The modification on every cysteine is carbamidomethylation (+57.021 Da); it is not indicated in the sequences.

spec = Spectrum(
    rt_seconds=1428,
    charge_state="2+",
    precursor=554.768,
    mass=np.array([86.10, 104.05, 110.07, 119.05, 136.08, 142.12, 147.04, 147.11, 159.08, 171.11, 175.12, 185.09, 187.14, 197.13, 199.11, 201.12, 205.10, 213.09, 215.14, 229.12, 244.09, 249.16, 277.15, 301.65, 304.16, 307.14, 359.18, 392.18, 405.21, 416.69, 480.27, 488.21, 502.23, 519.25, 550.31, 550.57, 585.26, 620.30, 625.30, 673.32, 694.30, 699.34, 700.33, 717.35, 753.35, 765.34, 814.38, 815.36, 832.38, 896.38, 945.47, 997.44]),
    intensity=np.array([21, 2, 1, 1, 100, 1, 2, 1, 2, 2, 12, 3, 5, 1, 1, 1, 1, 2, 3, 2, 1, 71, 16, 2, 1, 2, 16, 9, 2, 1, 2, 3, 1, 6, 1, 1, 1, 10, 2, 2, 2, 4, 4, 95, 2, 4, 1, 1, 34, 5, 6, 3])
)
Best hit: YLDPTNTER 99%
Mods: none | Chemical formula: C47H73N13O18 | Share of listed intensity explained: 89% | From protein: Leucine--tRNA ligase (leuS, Q0RCJ1) | Neutral mass: 1107.521 Da | Order not shown by the fragments: none
Identified fragments: 136.08: Imm-Y; 717.35: y(6); 249.16: a(2); 832.38: y(7); 86.10: Imm-L/I; 277.15: b(2); 359.18: y(6)²⁺; 175.12: y(1); 620.30: y(5); 392.18: b(3); 519.25: y(4); 945.47: y(8); 699.34: y(6)-H2O; 700.33: y(6)-NH3; 185.09: internal DP-CO; 405.21: y(3); 301.65: y(5)-H2O²⁺; 229.12: internal LD; 213.09: internal DP; 171.11: internal PT-CO; 416.69: y(7)²⁺; 815.36: y(7)-NH3; 814.38: y(7)-H2O; 199.11: internal PT; 502.23: y(4)-NH3; 304.16: y(2); 201.12: internal LD-CO

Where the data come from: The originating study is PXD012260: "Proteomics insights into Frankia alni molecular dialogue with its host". Organism of origin: Frankia alni ACN14a. Proteins briefly run into SDS-PAGE, excised as a single band, trypsin-digested; peptides analysed by nanoLC-MS/MS on a Q Exactive HF. Conditions of this sample: strain: ACN14a. The proteins were cleaved with trypsin.